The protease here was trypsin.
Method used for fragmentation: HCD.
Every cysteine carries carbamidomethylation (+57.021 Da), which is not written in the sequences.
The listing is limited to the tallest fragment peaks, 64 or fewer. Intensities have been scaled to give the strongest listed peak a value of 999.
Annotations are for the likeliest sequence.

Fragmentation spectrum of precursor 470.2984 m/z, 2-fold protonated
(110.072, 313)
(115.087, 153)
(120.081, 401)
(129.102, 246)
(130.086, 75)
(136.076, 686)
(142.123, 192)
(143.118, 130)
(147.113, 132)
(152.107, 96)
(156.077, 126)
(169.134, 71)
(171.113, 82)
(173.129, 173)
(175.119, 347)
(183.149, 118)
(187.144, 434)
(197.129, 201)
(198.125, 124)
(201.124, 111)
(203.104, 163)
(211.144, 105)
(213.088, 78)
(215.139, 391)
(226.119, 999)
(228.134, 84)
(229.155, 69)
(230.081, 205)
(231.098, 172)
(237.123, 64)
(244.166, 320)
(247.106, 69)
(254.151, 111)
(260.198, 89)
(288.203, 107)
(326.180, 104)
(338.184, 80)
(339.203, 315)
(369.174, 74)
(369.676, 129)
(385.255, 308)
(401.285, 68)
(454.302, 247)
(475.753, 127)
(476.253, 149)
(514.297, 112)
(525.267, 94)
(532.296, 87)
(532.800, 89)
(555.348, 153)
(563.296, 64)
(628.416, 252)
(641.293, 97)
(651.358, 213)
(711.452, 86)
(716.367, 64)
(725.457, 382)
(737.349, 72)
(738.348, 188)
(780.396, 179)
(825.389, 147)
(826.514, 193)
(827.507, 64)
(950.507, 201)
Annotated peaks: 147.113: y1, 244.166: y2, 454.302: y4, 555.348: y5, 725.457: y7, 215.139: b2, 129.102: y1-H2O, 130.086: y1-NH3, 197.129: b2-H2O, 254.151: b3-H2O, 187.144: a2
Top candidate: LTGITPLPK 99%
Modifications: none
Calculated mass: 938.5801 Da
Precursor error: +2.3 ppm
Share of listed intensity explained: 23%
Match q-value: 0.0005
Probably mixed in: ITELGLEHEPLR (3+), giving 175.119: y1, 288.203: y2, 385.255: y3, 514.297: y4, 651.358: y5, 780.396: y6, 950.507: y8